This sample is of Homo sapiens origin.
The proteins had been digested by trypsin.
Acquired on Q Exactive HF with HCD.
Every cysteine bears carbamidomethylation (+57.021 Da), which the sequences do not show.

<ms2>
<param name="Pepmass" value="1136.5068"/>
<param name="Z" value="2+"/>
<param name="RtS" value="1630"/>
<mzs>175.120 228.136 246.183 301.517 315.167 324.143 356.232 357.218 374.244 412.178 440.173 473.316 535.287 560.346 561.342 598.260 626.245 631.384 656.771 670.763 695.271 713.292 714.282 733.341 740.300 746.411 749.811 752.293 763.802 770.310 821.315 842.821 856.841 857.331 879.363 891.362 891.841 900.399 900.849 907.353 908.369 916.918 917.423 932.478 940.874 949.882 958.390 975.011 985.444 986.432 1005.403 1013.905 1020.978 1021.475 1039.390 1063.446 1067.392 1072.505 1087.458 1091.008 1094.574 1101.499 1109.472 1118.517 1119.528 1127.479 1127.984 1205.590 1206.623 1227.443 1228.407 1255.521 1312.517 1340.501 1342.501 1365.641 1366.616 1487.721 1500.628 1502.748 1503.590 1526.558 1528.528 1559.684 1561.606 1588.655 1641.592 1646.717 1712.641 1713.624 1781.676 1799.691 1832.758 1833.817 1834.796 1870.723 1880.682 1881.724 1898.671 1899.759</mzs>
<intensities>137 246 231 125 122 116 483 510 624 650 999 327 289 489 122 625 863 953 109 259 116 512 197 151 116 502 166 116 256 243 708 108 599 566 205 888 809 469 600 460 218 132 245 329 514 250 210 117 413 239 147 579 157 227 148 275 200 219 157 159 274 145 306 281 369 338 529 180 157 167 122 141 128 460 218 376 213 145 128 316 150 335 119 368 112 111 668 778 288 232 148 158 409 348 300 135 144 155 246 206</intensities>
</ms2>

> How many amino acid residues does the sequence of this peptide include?
19 residues in total.

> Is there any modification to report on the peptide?
No, none to report.

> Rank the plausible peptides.
ACAHWSGHCCLWDASVQVK, 99%

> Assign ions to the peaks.
y2 246.183 | y3 374.244 | y4 473.316 | y5 560.346 | y6 631.384 | y7 746.411 | y8 932.478 | y10 1205.590 | y11 1365.641 | y13 1559.684 | y14 1646.717 | y15 2+ 916.918 | y16 2+ 985.444 | y17 2+ 1020.978 | b4 440.173 | b5 626.245 | b6 713.292 | b7 770.310 | b8 907.353 | b9 1067.392 | b10 1227.443 | b11 1340.501 | b11 2+ 670.763 | b12 1526.558 | b12 2+ 763.802 | b13 1641.592 | b13 2+ 821.315 | b14 1712.641 | b14 2+ 856.841 | b15 1799.691 | b16 2+ 949.882 | b17 2+ 1013.905 | b18 2+ 1063.446 | y3-H2O 356.232 | y3-NH3 357.218 | b6-H2O 695.271 | b7-H2O 752.293 | b15-H2O 1781.676 | b16-H2O 2+ 940.874 | b17-NH3 2+ 1005.403 | a4 412.178 | a5 598.260 | a11 1312.517 | prec-H2O 2+ 1127.479 | prec-NH3 2+ 1127.984 | int. VQ 228.136 | int. SVQ 315.167 | y15 2+ isotope 917.423 | y17 2+ isotope 1021.475

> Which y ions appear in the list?
y2, y3, y4, y5, y6, y7, y8, y10, y11, y13, y14, y15, y16 and y17.

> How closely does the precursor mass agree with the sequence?
The deviation from the calculated m/z of 1136.4959 is +9.6 ppm.